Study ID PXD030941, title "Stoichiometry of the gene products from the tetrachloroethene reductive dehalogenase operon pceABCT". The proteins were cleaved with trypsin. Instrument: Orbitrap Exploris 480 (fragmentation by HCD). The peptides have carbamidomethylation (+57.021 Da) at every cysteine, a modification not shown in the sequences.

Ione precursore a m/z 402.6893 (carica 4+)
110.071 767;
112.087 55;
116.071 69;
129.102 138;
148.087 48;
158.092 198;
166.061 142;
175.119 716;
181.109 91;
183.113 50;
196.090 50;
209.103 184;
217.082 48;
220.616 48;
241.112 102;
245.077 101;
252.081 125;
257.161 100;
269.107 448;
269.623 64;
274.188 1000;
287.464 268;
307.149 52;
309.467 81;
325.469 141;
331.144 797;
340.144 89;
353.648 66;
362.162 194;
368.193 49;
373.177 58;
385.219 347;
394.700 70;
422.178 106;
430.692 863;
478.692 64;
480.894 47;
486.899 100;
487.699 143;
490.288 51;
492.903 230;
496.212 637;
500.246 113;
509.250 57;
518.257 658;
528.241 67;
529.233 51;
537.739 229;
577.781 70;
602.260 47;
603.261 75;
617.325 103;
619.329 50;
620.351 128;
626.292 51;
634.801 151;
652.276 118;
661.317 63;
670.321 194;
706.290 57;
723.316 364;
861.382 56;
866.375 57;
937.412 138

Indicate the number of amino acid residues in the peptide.
13 amino acid residues.

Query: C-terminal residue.
Arginine (R)

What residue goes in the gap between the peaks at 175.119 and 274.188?
The interval measures 99.069 and matches valine (V), residue mass 99.068.

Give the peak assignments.
y1 +R	175.119
y2 +V	274.188
y4 +DE	518.257
y5 +V	617.325
y8++ +RED	509.250
y9++ +H	577.781
y10++ +N	634.801
y11++ +A	670.321
y12+++ +H	492.903
b2 +MH	269.107
b3 +A	340.144
b8++	496.212
b8+++	331.144
b10++ +VD	603.261
y1-NH3	158.092
y2-NH3	257.161
y3-H2O	385.219
y4-H2O	500.246
y10-NH3++	626.292
y11-H2O++	661.317
b8-NH3++	487.699
a2	241.112
internal HA-CO	181.109
internal HA	209.103
internal ED-CO	217.082
internal ED	245.077
Imm-H	110.071
Imm-R-NH3	112.087

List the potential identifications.
MHANHREDVDEVR
Match confidence: 99%
Other possibilities: none